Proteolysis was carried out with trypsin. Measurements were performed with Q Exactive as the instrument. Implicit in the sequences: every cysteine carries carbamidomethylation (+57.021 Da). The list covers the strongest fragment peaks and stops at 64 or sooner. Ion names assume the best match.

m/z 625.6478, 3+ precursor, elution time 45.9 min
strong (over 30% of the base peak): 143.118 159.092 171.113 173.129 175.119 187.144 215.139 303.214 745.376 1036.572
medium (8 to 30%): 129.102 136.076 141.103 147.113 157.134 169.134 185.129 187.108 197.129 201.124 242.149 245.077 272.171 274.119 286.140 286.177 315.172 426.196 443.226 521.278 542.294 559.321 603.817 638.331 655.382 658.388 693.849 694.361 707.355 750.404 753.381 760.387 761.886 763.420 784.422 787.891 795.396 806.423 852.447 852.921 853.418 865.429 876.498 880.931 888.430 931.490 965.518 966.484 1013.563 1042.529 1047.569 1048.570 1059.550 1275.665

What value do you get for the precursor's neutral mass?
Computed: 1873.922 Da. Method: (m/z − 1.00728) × 3.

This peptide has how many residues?
It contains 15 residues.

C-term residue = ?
Arginine, R.

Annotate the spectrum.
a2 at 143.118, Imm-W at 159.092, b2 at 171.113, y1 at 175.119, b3 at 286.140, y2 at 303.214, y10^2+ at 638.331, y11-17^2+ at 693.849, y6 at 763.420, y12^2+ at 795.396, y13^2+ at 852.921, y13^2+ M+1 at 853.418, y7 at 876.498, y14^2+ at 888.430, y8 at 1013.563, y10 at 1275.665

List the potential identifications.
VADWQFDHLMITDKR
How sure: confident, 99%
Competing matches: nothing close

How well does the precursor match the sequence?
+3.8 ppm, based on a calculated m/z of 625.6454.